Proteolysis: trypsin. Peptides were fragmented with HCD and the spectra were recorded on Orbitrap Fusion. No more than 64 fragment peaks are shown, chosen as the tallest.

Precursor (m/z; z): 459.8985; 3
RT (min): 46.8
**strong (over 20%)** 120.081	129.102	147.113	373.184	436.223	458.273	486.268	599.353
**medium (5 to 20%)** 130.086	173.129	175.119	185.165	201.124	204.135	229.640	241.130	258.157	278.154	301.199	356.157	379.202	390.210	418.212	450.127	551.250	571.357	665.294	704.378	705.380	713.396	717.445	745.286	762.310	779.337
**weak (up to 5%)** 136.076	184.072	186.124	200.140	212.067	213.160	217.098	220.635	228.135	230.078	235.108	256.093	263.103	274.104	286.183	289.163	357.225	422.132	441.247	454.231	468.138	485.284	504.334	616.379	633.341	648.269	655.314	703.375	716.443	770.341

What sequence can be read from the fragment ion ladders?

With m/z 459.8985 and charge 3+, the precursor has a neutral mass of 1376.674 Da.

The y ladder begins at 19.018 (water plus a proton) and is read from the C-terminus:
y1 147.113: +128.095 = K
y2 278.154: +131.041 = M
y3 379.202: +101.048 = T
y4 436.223: +57.021 = G
y5 551.250: +115.027 = D
y6 665.294: +114.044 = N
y7 779.337: +114.043 = N
Spacing between the final y ion and MH+: 598.34 = a gap that this step does not resolve

We read the b series from the N-terminus, starting from a proton (1.007):
b2 258.157: +257.150 = possibly E + K, or R + T
b3 373.184: +115.027 = D
b4 486.268: +113.084 = L/I
b5 599.353: +113.085 = L/I
b6 713.396: +114.043 = N

Putting the steps together: (257.150 Da)DLLNNDGTMK. This is not a full sequence. L is written for L/I.

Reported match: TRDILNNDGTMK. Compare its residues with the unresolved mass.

257.150 = TR (calculated 257.149)
Whole peptide: calculated 1376.672 Da, measured 1376.674.

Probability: 0.99
Assignments: 129.102 y1-H2O | 130.086 y1-NH3 | 147.113 y1 | 200.140 LN-CO internal | 228.135 LN internal | 230.078 ND internal | 241.130 b2-NH3 | 256.093 DGT-H2O internal | 258.157 b2 | 274.104 DGT internal | 278.154 y2 | 356.157 b3-NH3 | 373.184 b3 | 379.202 y3 | 418.212 y4-H2O | 436.223 y4 | 458.273 a4 | 486.268 b4 | 551.250 y5 | 571.357 a5 | 599.353 b5 | 648.269 y6-NH3 | 665.294 y6 | 713.396 b6 | 762.310 y7-NH3 | 779.337 y7